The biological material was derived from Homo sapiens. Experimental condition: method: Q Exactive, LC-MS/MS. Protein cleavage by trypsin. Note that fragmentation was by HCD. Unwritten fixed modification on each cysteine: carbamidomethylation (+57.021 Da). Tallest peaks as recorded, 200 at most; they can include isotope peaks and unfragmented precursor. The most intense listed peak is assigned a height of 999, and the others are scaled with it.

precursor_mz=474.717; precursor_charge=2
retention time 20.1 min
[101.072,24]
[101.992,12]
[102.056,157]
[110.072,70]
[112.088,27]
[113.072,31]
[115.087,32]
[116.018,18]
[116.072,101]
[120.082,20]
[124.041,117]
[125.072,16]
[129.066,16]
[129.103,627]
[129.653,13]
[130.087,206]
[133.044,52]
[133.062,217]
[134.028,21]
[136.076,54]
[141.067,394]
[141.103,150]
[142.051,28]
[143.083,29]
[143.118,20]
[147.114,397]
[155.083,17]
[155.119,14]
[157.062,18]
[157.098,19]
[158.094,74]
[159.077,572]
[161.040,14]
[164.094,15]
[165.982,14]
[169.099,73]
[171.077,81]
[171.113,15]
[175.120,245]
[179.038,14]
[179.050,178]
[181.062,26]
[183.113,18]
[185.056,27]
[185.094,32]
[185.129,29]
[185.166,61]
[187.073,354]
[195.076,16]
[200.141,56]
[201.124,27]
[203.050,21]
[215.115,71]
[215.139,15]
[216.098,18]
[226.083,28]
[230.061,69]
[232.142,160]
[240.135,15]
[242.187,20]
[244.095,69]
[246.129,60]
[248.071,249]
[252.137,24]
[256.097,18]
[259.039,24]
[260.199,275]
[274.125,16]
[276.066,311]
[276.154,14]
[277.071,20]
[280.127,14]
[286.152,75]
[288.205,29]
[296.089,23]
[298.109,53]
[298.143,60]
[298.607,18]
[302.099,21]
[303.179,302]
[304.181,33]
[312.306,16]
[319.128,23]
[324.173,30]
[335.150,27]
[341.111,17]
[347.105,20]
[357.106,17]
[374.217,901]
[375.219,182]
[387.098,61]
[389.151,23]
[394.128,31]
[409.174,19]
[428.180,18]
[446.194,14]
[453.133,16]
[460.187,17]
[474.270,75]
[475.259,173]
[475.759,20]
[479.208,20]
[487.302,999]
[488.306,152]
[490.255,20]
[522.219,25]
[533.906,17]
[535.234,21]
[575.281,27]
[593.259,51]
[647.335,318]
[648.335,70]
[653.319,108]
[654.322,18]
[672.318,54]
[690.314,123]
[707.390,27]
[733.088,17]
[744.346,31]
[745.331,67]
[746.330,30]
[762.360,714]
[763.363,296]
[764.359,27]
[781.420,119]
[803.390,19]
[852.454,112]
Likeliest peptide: GEN(deam)CIAAGR (confidence 99%)
Mods: deamidation on N3; Molecular formula: C36H61N13O15S; Calculated monoisotopic mass: 947.4131 Da; Explained intensity: 55%; Stretches of unproven order: G1-E2
Fragment ions: 101.07 int. AG-CO | 102.06 immonium E | 112.09 immonium R-NH3 | 115.09 int. AA-CO | 129.07 int. AG | 133.04 immonium C(cam) | 143.08 int. AA | 158.09 y1-NH3 | 159.08 a2 | 175.12 y1 | 185.13 int. IA | 187.07 b2 | 215.12 y2-NH3 | 232.14 y2 | 246.13 int. CI-CO | 248.07 int. N(deam)C-CO | 274.13 int. CI | 276.07 int. N(deam)C | 277.07 int. N(deam)C isotope | 286.15 y3-NH3 | 302.10 b3 | 303.18 y3 | 304.18 y3 isotope | 324.17 y6++ | 374.22 y4 | 375.22 y4 isotope | 389.15 int. N(deam)CI | 460.19 int. N(deam)CIA | 487.30 y5 | 488.31 y5 isotope | 647.34 y6 | 648.34 y6 isotope | 745.33 y7-NH3 | 746.33 y7-NH3 isotope | 762.36 y7 | 763.36 y7 isotope